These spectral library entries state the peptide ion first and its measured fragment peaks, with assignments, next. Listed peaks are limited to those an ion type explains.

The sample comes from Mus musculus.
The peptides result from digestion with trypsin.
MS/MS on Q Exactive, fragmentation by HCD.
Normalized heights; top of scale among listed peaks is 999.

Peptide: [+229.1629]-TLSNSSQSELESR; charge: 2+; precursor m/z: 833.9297
102.055 50 imm. E
112.087 96 imm. R-NH3
157.109 38 y1-H2O
158.093 242 y1-NH3
175.119 349 y1
184.072 18 internal-SN-H2O
198.088 48 internal-SQ-H2O
199.072 75 internal-SE-H2O
202.083 19 internal-SN
215.139 41 internal-EL-CO
216.098 66 internal-SQ
217.083 78 internal-SE
230.171 803 whole tag
243.134 67 internal-EL
245.124 156 y2-NH3
262.151 999 y2
303.223 314 a1
330.166 38 internal-SEL
331.219 640 b1
345.142 22 internal-QSE
373.183 21 y3-H2O
391.195 63 y3
416.308 123 a2
426.293 42 b2-H2O
444.303 291 b2
487.253 45 y4-NH3
503.340 57 a3
504.278 218 y4
513.324 73 b3-H2O
531.335 204 b3
617.383 54 a4
627.368 51 b4-H2O
633.323 45 y5
645.378 210 b4
704.413 68 a5
714.400 48 b5-H2O
720.353 79 y6
732.410 176 b5
791.446 22 a6
801.435 74 b6-H2O
819.438 172 b6
824.919 111 parent-H2O++
825.420 160 parent-NH3++
919.506 44 a7
929.493 22 b7-H2O
930.482 41 b7-NH3
935.441 98 y8
947.502 134 b7
1006.537 18 a8
1016.518 54 b8-H2O
1022.476 103 y9
1034.530 87 b8
1136.518 36 y10
1137.517 39 y10 iso1
1145.564 38 b9-H2O
1146.548 22 b9-NH3
1163.576 141 b9
1206.532 41 y11-NH3
1223.551 133 y11
1276.664 38 b10
1336.635 111 y12
1388.686 17 b11-NH3
1405.699 41 b11
1406.704 60 b11 iso1
Assignment confidence: 0.99

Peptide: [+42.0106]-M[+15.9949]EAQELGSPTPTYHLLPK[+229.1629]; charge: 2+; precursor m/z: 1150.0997
101.072 35 imm. Q
102.056 32 imm. E
110.072 86 imm. H
136.076 24 imm. Y
162.058 44 a1
171.113 50 internal-LG
181.097 69 internal-PT-H2O
183.077 112 internal-EA-H2O
190.053 527 b1
199.108 49 internal-PT
200.103 75 internal-AQ
201.087 10 internal-EA
223.155 10 internal-HL-CO
230.170 170 whole tag
240.098 51 internal-QE-H2O
251.150 57 internal-HL
255.098 196 b2-CH4SO
258.109 173 internal-QE
301.130 33 internal-YH
311.135 106 internal-EAQ-H2O
319.096 301 b2
326.135 99 b3-CH4SO
329.146 116 internal-EAQ
353.181 30 internal-QEL-H2O
371.193 43 internal-QEL
376.276 261 y1
390.133 188 b3
414.214 33 internal-YHL
454.193 53 b4-CH4SO
458.188 23 internal-EAQE
473.329 999 y2
499.232 28 internal-PTYH
518.193 11 b4
568.401 27 y3-H2O
583.236 92 b5-CH4SO
586.413 161 y3
612.315 54 internal-PTYHL
629.228 19 b5-H2O
647.235 147 b5
699.498 62 y4
725.395 37 internal-PTYHLL
836.556 73 y5
1197.718 28 y8
Assignment confidence: 0.99